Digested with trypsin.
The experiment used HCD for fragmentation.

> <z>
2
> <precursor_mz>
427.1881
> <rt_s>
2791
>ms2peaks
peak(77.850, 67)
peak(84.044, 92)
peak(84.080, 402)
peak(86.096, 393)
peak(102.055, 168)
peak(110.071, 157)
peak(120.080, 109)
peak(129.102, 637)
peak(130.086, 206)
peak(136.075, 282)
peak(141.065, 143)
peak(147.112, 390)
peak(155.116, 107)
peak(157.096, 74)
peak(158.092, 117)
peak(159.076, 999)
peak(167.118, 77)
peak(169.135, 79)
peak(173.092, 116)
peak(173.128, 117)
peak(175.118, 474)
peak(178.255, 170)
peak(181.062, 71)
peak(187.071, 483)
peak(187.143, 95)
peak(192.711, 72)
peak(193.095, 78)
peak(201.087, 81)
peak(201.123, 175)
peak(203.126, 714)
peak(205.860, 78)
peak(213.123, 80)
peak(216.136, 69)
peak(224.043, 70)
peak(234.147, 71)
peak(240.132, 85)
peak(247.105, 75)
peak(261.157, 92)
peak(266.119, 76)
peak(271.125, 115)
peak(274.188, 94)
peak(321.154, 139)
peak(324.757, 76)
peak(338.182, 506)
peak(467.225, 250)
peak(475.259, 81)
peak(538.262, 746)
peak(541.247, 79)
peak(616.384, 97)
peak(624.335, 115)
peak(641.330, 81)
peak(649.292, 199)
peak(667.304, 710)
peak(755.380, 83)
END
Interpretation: DAEAEYR (prob. 0.98)
Mods: none | Monoisotopic mass: 852.3614 Da | Cleavages seen: 5 of 6 | Residues the ladder does not order: D1-A2
Peaks accounted for:
ion	m/z
E-H2O immonium	84.044
E immonium	102.055
Y immonium	136.075
y1-NH3	158.092
a2	159.076
int. AE-CO	173.092
y1	175.118
b2	187.071
int. AE	201.087
y2-NH3	321.154
y2	338.182
y3	467.225
y4	538.262
y5-H2O	649.292
y5	667.304